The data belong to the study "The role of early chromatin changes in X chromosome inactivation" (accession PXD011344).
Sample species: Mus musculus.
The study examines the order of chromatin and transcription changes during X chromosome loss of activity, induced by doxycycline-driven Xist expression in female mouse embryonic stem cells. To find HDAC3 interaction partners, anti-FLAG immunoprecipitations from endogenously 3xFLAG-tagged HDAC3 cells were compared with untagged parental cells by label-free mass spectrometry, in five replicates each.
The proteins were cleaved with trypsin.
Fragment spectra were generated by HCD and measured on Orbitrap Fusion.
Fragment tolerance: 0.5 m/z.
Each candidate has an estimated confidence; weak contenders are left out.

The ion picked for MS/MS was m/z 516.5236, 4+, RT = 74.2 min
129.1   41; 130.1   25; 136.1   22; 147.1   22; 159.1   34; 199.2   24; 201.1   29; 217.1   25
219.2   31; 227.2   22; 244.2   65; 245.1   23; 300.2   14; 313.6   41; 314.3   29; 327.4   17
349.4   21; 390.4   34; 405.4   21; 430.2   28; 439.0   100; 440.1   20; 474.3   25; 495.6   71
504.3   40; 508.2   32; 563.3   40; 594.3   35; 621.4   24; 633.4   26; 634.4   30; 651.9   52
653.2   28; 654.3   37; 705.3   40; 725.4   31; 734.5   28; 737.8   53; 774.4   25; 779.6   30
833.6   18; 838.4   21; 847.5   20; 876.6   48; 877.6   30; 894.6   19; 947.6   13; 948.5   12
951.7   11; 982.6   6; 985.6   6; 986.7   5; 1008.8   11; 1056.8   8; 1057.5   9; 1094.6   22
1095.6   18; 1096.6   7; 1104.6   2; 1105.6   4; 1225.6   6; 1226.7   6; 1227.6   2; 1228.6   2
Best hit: MSAHNLALMFAPHVLWPK (confidence 99%)
Modified residues: none
Elemental formula: C97H147N25O21S2
Theoretical neutral mass: 2062.0645 Da
Error: +0.4 ppm
Share of listed intensity explained: 47%
Backbone bonds with an ion: 11 of 17
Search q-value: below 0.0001
Protein: Rho GTPase-activating protein 19 (Arhgap19, Q8BRH3)
Protein's organism: Mus musculus
Precursor neutral mass: 2062.065 Da
Ions assigned:
  129.1 y1-H2O+
  147.1 y1+
  159.1 Imm-W
  201.1 b2-H2O+
  219.2 b2+
  227.2 y2-NH3+
  244.2 y2+
  390.4 y6++
  430.2 y3+
  439.0 y7++
  474.3 y8++
  594.3 b11++
  654.3 b6+
  705.3 y12++
  725.4 b7+
  779.6 y6+
  838.4 b8+
  876.6 y7+
  877.6 y7+ isotope
  947.6 y8+
  1094.6 y9+
  1095.6 y9+ isotope
  1225.6 y10+
  1226.7 y10+ isotope